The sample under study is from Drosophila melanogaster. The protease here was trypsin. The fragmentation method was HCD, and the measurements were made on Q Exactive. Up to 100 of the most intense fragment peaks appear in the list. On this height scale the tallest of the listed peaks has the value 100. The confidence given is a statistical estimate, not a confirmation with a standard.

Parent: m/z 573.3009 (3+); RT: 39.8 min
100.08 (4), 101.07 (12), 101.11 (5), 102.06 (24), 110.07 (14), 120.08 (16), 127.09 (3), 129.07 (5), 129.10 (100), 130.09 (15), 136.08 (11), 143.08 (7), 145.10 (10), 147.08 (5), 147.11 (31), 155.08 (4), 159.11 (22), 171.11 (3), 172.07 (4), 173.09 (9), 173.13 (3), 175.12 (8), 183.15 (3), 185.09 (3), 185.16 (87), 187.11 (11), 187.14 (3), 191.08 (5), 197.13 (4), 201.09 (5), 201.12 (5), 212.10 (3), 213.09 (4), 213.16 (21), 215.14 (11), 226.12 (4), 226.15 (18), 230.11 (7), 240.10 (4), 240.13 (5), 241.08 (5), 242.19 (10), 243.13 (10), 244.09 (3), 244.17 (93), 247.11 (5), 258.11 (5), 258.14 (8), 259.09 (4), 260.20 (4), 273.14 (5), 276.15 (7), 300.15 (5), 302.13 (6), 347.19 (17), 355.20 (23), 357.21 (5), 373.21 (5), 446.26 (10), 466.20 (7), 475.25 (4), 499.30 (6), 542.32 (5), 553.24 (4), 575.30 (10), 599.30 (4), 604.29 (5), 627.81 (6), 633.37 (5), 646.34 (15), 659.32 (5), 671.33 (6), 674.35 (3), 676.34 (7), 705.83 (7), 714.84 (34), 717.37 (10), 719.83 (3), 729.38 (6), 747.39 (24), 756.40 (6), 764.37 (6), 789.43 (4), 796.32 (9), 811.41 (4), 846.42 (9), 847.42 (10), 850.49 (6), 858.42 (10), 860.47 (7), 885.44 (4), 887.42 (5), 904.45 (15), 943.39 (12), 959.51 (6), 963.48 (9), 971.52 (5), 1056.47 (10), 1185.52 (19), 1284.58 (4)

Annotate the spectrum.
147.11 [y1], 276.15 [y2], 347.19 [y3], 446.26 [y4], 575.30 [y5], 646.34 [y6], 747.39 [y7], 860.47 [y8], 242.19 [b2], 729.38 [b6], 858.42 [b7], 129.10 [y1-H2O], 130.09 [y1-NH3], 258.14 [y2-H2O], 627.81 [b11-H2O(2+)], 101.07 [imm Q], 101.11 [imm K], 102.06 [imm E]

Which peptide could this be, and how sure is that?
  LKETQEELTAEVAEK (99%)